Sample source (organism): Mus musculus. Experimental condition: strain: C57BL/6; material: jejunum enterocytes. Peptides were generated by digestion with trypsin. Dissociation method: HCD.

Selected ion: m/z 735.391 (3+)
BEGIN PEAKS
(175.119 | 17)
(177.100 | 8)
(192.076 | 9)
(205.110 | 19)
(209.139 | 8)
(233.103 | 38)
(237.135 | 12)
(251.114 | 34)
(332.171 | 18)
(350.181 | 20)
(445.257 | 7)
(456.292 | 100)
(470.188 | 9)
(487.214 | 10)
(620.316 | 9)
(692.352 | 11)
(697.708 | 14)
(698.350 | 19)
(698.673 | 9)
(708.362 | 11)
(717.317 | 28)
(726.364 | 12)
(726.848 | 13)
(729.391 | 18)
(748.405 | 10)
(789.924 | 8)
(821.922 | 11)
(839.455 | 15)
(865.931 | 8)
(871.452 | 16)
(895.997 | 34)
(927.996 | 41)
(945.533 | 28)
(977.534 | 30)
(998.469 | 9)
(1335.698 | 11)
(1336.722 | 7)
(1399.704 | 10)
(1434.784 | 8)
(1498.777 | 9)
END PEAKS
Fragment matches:
ion	m/z
y(1)	175.119
int HV-CO	209.139
b(2)-H2O	233.103
int HV	237.135
b(2)	251.114
b(3)-H2O	332.171
b(3)	350.181
b(4)-H2O	445.257
y(4)	456.292
y(19)³⁺	697.708
b(13)-H2O²⁺	708.362
prec-H2O³⁺	729.391
y(14)²⁺	748.405
y(15)-CH4SO²⁺	789.924
y(15)²⁺	821.922
y(16)-CH4SO²⁺	839.455
b(16)-H2O²⁺	865.931
y(16)²⁺	871.452
y(17)-CH4SO²⁺	895.997
y(17)²⁺	927.996
y(18)-CH4SO²⁺	945.533
y(18)²⁺	977.534
y(12)-H2O	1335.698
Peptide: [+42.0106]-AHVIVM[+15.9949]AATNRPNSIDPALR, 30%
Precursor neutral mass: 2203.151 Da